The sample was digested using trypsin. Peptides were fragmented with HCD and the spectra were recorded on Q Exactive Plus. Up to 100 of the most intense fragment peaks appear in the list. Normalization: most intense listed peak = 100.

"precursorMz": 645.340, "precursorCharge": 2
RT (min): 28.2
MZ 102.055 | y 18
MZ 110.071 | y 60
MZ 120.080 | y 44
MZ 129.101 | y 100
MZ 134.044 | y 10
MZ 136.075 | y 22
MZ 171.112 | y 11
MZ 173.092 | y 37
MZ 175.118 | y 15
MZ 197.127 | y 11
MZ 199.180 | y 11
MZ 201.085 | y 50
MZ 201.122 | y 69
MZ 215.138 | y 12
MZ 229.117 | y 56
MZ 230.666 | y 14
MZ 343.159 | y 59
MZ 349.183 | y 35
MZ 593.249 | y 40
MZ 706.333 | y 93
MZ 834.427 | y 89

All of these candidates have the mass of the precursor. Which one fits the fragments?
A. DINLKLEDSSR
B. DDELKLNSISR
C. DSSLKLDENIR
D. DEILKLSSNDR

Answer: A
Series b and y, matched ions: 7 for A, 1 for B, 1 for C and 1 for D.

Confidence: 99%
What each peak is: y1 at 175.12; y3 at 349.18; y5 at 593.25; y6 at 706.33; y7 at 834.43; b2 at 229.12; b3 at 343.16; a2 at 201.12; Imm-E at 102.06